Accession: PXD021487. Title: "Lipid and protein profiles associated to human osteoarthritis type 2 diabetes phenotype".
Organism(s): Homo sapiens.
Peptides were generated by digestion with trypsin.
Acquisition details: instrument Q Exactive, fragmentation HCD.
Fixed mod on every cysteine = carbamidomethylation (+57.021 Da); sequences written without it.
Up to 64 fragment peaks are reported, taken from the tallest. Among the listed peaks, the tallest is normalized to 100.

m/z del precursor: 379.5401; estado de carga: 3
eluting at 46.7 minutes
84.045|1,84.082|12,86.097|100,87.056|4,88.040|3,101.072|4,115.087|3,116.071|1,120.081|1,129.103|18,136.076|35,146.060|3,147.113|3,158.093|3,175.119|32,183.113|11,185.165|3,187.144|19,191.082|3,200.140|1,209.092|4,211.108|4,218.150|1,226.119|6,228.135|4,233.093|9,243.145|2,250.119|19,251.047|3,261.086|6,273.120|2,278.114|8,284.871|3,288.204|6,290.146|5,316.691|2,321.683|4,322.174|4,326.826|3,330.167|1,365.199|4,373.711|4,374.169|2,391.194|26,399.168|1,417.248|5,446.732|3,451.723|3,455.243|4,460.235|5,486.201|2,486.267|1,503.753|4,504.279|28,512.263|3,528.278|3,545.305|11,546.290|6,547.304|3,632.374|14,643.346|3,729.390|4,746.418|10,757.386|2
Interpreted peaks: 175.119 (y1), 290.146 (y2), 504.279 (y4), 632.374 (y5), 316.691 (y5(2+)), 455.243 (y7(2+)), 512.263 (y8(2+)), 228.135 (b2), 391.194 (b3), 746.418 (b6), 373.711 (b6(2+)), 158.093 (y1-17), 273.120 (y2-17), 486.267 (y4-18), 446.732 (y7-17(2+)), 503.753 (y8-17(2+)), 211.108 (b2-17), 374.169 (b3-17), 729.390 (b6-17), 365.199 (b6-17(2+)), 200.140 (a2), 243.145 (internal NK), 250.119 (internal NY-28), 278.114 (internal NY), 330.167 (internal LTD), 84.082 (Imm-K-17), 86.097 (Imm-L/I), 87.056 (Imm-N), 88.040 (Imm-D), 136.076 (Imm-Y)
Ranked matches:
#1 LNYNKLTDR (prob. 99%)
Modifications: none | Monoisotopic mass: 1135.5986 Da | Bonds covered: 8 of 8 | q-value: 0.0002 | Protein: Prolargin (PRELP, P51888) | Position in protein: 273-281 | Protein's organism: Homo sapiens | Order not shown by the fragments: none